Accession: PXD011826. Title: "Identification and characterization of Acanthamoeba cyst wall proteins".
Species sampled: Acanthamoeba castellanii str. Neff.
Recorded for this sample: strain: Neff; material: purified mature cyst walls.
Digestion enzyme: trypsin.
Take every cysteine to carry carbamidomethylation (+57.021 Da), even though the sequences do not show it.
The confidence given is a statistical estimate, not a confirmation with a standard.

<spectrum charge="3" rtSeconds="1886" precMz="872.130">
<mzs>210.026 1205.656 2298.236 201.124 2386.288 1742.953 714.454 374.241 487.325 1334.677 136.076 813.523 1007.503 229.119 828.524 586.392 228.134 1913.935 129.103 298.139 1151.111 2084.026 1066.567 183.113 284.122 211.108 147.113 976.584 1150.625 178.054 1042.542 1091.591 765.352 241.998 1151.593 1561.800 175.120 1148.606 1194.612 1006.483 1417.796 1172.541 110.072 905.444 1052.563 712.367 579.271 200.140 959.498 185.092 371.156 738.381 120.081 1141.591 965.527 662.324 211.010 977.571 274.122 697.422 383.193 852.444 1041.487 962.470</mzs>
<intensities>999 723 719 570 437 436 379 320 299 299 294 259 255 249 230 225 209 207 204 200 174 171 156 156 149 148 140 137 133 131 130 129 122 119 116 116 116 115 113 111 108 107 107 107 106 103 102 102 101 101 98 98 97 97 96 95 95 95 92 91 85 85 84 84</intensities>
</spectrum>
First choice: EVSPADVNKLNIEGGDYVQVINIK
Chance of being right: 0.99
Chemical formula: C115H188N30O39; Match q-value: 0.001; Taxon: Acanthamoeba castellanii; Neutral mass: 2613.368 Da; Peptide ends: one end was not made by the enzyme; Stretches of unproven order: E1-V2, S3-E13, G14-D16, N22-I23
Fragment annotation:
147.113  y1 +K
374.241  y3 +NI
487.325  y4 +I
586.392  y5 +V
714.454  y6 +Q
813.523  y7 +V
976.584  y8 +Y
1205.656  y11 +GGD
2386.288  y22
229.119  b2 +EV
129.103  y1-H2O
697.422  y6-NH3
211.108  b2-H2O
298.139  b3-H2O
1006.483  b19-NH3^2+
201.124  a2
185.092  int. SP
200.140  int. LN-CO
228.134  int. LN
284.122  int. PAD
371.156  int. SPAD
383.193  int. PADV
136.076  immonium Y